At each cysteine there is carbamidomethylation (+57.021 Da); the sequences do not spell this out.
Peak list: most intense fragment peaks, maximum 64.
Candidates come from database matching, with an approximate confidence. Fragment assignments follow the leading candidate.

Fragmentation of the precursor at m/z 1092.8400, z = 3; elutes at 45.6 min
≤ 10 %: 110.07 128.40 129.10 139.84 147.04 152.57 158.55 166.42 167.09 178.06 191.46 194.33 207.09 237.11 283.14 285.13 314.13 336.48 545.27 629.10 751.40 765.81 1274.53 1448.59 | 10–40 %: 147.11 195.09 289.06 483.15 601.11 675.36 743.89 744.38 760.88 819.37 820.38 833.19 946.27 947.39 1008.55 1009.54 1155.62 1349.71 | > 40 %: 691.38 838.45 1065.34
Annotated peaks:
m/z 147.11: y1
m/z 691.38: y6
m/z 838.45: y7
m/z 1008.55: y9
m/z 1155.62: y10
m/z 1349.71: y12
m/z 675.36: y12^2+
m/z 743.89: y13^2+
m/z 129.10: y1-H2O
m/z 283.14: internal PAN
m/z 545.27: internal PANYV
m/z 110.07: imm. H
Rank 1: DIEMVDEGWWRGRCHGHFGLFPANYVK - 0.90
Modified residues: only the fixed ones | Molecular formula: C149H210N42O39S2 | Residues the ladder does not order: D1-C14, G16-H17, G19-L20, P22-V26

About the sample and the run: The biological source of the sample is Homo sapiens. The data were collected using HCD fragmentation.